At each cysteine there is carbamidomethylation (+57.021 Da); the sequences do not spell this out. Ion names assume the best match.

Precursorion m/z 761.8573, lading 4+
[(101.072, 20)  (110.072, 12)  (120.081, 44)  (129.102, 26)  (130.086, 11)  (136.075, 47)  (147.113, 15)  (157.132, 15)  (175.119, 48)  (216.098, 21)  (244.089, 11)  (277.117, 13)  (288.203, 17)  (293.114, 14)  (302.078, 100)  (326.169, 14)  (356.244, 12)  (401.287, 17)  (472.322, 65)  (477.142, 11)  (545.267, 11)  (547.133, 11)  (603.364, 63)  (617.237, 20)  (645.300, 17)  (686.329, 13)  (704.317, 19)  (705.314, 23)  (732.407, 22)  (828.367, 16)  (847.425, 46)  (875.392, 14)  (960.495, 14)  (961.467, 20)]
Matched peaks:
175.12,y1
288.20,y2
401.29,y3
472.32,y4
603.36,y5
732.41,y6
847.43,y7
961.47,y8
545.27,y9++
645.30,b6-H2O
216.10,internal-TN
101.07,imm(Q)
110.07,imm(H)
136.08,imm(Y)
Sequence: EPHGEIYTNLKDNQNSDQNDEMALIR
Conf.: 0.90
PTMs: none
Precursor mass error: +2.0 ppm
Intensity explained: 51%
Bonds covered: 9 of 25
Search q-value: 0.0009
Source protein: Protein TIC 214 (TIC214, P56785)
Taxon: Arabidopsis thaliana
Observed mass: 3043.400 Da
Order not fixed by the main ion series: E1-D17

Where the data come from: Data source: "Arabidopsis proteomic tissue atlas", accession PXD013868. Sample source (organism): Arabidopsis thaliana. Experimental condition: strain: Columbia-0; genotype: wild type. The digestion used trypsin. Acquired on Q Exactive HF with HCD.